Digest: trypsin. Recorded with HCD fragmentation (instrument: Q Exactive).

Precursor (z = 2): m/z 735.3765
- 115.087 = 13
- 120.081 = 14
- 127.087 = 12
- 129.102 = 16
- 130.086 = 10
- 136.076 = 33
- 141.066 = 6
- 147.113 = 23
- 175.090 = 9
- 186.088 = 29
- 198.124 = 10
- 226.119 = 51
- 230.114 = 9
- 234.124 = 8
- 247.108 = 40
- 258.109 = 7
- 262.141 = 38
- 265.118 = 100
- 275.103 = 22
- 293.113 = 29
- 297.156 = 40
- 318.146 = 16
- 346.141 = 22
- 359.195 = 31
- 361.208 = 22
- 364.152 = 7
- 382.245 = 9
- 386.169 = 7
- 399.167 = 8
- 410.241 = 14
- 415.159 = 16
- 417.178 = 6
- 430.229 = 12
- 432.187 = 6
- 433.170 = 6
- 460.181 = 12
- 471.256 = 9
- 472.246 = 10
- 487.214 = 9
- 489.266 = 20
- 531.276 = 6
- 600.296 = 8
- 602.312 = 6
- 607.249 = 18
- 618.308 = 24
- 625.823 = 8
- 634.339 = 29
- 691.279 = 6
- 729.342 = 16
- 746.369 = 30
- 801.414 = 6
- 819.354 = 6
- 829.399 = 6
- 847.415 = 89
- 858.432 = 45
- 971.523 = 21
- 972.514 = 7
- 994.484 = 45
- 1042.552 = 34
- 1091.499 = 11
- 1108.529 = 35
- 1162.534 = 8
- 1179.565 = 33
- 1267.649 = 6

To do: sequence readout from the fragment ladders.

Precursor neutral mass is 1468.738 Da (m/z 735.3765, charge state 2+).

Stepping through the y ions from the C-terminus, beginning from water plus a proton (19.018):
y1 147.113: +128.095 = K
y2 262.141: +115.028 = D
y3 359.195: +97.054 = P
y4 430.229: +71.034 = A
y5 531.276: +101.047 = T
y6 602.312: +71.036 = A
y8 801.414: +199.102 = a gap, perhaps A + Q
y9 858.432: +57.018 = G
y10 971.523: +113.091 = L/I
y11 1042.552: +71.029 = A
y13 1267.649: +225.097 = a gap, perhaps P + Q
From the end of the y ladder to the whole peptide (MH+): 202.10 = a gap, perhaps A + M, or C + V, or T + T

So far the sequence reads {202.10}{225.097}ALG{199.102}ATAPDK, with masses in place of the unread parts. L stands for leucine or isoleucine, which have the same mass.

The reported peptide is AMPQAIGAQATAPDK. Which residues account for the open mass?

202.10: AM, 202.078 by calculation
225.097: PQ, 225.111 by calculation
199.102: AQ, 199.096 by calculation
The peptide's calculated mass is 1468.734 Da.

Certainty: confident, 99%
Fragment annotation:
129.102 y1-H2O
130.086 y1-NH3
147.113 y1
175.090 a2
262.141 y2
297.156 PQA internal
359.195 y3
410.241 PQAI internal
430.229 y4
531.276 y5
602.312 y6
625.823 y13-NH3^2
634.339 y13^2
801.414 y8
858.432 y9
971.523 y10
1042.552 y11
1267.649 y13